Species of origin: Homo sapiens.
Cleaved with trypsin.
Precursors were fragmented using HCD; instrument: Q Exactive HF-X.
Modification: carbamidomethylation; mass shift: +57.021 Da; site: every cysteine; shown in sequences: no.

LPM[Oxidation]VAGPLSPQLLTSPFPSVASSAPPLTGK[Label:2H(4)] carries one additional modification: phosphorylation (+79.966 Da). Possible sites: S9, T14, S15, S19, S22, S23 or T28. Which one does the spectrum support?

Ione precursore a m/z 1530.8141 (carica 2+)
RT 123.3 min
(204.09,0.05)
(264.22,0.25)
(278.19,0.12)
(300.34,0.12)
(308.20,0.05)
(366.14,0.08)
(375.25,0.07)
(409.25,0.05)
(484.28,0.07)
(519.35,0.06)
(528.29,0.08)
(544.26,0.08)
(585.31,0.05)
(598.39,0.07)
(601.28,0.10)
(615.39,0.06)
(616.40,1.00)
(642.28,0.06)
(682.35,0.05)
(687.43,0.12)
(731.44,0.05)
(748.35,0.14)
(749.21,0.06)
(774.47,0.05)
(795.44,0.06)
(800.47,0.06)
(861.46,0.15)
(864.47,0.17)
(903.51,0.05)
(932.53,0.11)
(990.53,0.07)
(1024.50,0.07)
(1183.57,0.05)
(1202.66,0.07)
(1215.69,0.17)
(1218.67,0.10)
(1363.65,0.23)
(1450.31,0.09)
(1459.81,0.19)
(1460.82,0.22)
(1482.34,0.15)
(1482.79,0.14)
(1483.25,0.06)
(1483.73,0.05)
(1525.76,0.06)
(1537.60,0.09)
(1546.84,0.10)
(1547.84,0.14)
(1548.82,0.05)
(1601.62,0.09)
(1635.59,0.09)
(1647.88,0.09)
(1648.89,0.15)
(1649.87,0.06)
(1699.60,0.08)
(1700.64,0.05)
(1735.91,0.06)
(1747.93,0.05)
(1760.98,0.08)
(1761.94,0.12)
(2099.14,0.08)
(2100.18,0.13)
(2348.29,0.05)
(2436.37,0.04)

The fragment evidence, y(17) at 1647.88 and y(18) at 1760.98, agrees with S9 but not with T14. y(16) at 1546.84, y(17) at 1647.88 and y(18) at 1760.98: consistent with S9, not with S15. Fits S9, not S19: y(13) at 1215.69, y(15) at 1459.81 and y(16) at 1546.84. The site is S9: LPM[Oxidation]VAGPLS[Phospho]PQLLTSPFPSVASSAPPLTGK[Label:2H(4)].

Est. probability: 0.99
Peak labels:
mz,ion
616.40,y(6)
1460.82,y(15) 13C
1459.81,y(15)
1215.69,y(13)
864.47,b(9)-H3PO4
1648.89,y(17) 13C
1547.84,y(16) 13C
687.43,y(7)
932.53,y(10)
1546.84,y(16)
1647.88,y(17)
528.29,b(5)
1760.98,y(18)
598.39,y(6)-H2O
1202.66,b(12)-H3PO4
519.35,y(5)
795.44,b(8)
774.47,y(8)
731.44,b(8)-CH4SO
1747.93,b(17)-H3PO4
409.25,int. PPLT
308.20,int. PPL
585.31,b(6)